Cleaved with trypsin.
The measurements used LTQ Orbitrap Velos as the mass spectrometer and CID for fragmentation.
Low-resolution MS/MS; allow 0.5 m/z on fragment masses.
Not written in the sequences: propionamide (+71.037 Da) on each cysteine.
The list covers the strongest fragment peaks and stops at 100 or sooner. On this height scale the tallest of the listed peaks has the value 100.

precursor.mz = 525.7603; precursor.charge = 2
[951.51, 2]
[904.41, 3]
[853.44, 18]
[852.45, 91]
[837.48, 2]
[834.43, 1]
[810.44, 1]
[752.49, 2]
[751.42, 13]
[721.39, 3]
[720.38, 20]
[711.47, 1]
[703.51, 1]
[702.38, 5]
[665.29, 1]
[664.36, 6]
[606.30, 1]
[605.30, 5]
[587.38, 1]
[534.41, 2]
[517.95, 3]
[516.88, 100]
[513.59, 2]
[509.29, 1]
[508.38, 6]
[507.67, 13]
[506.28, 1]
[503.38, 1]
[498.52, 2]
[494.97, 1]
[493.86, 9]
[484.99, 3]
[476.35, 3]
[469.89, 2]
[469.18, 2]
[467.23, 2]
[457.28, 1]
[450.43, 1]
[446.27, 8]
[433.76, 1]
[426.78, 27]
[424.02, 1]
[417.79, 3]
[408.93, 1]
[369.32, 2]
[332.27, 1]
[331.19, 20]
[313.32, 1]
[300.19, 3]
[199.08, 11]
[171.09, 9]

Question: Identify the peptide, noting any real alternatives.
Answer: VVTSM[+15.9949]ADPSK
Match confidence: 99%
Close rivals: -

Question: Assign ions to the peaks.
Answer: a2 171.09 | b2 199.08 | b3 300.19 | y3 331.19 | y8-H2O^2 417.79 | y8^2 426.78 | y4 446.27 | y9^2 476.35 | precursor-H2O^2 516.88 | b6 605.30 | b6 isotope 606.30 | y6 664.36 | y6 isotope 665.29 | b7-H2O 702.38 | b7-H2O isotope 703.51 | b7 720.38 | b7 isotope 721.39 | y7 751.42 | y7 isotope 752.49 | y8 852.45 | y8 isotope 853.44 | b9 904.41